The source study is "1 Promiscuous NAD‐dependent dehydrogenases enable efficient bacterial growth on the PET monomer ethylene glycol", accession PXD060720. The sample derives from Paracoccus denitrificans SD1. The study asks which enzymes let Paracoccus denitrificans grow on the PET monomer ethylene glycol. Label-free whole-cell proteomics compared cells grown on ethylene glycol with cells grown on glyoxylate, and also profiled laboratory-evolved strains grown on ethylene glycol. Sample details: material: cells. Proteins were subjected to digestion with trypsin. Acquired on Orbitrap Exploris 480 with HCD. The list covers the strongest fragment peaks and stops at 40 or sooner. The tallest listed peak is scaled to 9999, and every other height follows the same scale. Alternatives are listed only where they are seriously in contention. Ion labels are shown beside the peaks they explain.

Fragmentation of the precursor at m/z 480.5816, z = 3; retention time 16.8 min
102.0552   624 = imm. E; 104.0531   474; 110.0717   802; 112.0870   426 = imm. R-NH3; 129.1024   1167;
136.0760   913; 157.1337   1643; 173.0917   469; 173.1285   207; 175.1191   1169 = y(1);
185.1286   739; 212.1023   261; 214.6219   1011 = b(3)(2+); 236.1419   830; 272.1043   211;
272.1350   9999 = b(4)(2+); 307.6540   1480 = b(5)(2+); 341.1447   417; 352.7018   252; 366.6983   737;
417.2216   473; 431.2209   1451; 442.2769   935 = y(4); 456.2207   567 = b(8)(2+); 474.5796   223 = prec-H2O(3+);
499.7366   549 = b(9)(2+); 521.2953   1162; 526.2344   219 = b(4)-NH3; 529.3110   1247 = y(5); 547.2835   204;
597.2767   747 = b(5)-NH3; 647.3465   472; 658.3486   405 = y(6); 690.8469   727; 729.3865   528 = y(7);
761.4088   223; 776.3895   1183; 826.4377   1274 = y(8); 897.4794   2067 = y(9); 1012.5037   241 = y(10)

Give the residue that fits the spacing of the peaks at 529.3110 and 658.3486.
The observed gap, 129.0376, agrees with the residue mass of glutamate (E), 129.0426.

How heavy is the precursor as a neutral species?
From (m/z − 1.00728) × 3 we get 1438.723 Da.

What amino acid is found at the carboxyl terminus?
R, arginine.

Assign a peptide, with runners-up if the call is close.
RRDDAPAESPLGR
Match confidence: 99%
Other contenders: none

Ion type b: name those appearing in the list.
b3, b4, b5, b8 and b9.

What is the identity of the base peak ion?
mz=272.1350; ion=b(4)(2+); description=the first 4 residues (RRDD), charge 2+

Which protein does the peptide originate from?
Tyrosine recombinase XerC (xerC, A1B1J0), residues 202 to 214.